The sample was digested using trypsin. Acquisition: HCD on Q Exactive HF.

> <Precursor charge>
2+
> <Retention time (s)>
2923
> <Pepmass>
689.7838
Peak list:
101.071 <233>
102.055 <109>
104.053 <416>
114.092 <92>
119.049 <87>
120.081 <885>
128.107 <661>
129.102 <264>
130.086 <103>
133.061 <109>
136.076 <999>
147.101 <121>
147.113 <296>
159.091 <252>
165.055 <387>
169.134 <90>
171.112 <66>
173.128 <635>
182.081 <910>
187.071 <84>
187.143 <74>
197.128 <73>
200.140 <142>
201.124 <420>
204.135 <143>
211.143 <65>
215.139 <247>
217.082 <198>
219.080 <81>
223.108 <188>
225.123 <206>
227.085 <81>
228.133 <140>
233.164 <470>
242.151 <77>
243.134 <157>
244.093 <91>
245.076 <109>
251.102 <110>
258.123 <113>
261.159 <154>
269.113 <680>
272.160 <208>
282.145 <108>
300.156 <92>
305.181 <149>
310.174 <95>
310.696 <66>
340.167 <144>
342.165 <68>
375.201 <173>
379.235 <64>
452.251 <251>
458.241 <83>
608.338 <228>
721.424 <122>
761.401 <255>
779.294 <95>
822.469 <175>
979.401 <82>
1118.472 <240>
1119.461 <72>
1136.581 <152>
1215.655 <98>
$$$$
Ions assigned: 182.081 [y1]; 269.113 [y2]; 201.124 [b2]; 272.160 [b3]; 458.241 [b4]; 251.102 [y2-H2O]; 173.128 [a2]; 102.055 [Imm-E]; 104.053 [Imm-M]; 136.076 [Imm-Y]; 159.091 [Imm-W]
Candidates, best first:
  TVAWYDNEMSY - 0.99
Elemental formula: C62H83N13O21S | Calculated mass: 1377.5547 Da | Share of listed intensity explained: 35% | Bonds covered: 5 of 10 | Neutral mass: 1377.553 Da | Order taken from the database: T1-V2, Y5-M9